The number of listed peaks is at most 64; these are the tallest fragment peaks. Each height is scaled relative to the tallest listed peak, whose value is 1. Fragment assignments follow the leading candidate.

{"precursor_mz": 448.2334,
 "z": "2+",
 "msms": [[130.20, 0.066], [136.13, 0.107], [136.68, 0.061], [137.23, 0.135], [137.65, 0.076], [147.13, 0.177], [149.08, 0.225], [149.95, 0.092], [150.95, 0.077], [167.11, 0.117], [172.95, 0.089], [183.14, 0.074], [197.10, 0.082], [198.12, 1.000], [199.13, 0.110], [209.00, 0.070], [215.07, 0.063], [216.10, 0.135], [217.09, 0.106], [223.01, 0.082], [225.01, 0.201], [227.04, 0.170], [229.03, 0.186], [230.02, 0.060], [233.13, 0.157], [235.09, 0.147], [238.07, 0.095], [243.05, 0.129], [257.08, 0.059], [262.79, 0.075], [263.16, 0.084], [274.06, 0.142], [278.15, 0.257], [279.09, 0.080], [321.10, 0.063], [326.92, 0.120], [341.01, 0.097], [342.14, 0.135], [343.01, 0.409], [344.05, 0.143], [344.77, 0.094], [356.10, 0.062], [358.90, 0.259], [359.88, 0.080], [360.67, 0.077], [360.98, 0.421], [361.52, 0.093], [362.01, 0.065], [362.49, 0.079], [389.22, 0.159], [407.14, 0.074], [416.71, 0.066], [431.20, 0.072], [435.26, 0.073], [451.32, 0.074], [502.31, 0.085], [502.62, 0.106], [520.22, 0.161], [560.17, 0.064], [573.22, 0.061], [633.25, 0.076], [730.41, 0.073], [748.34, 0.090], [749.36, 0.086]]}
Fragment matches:
147.13	y1 +K
278.15	y2 +M
407.14	y3 +E
520.22	y4 +L
633.25	y5 +L
748.34	y6 +D
263.16	b2 +FD
130.20	y1-NH3
389.22	y3-H2O
502.31	y4-H2O
730.41	y6-H2O
235.09	a2
Leading candidate: FDLLEMK (90%)
Mods: none
Elemental formula: C41H66N8O12S
Backbone bonds with an ion: 6 of 6
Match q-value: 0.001
Residues the ladder does not order: none

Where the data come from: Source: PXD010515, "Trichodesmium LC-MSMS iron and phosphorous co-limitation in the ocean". Source species: Trichodesmium erythraeum IMS101. The sample: strain: IMS101. enzyme=trypsin. The instrument used was Orbitrap Fusion. Fragment tolerance: 0.5 m/z.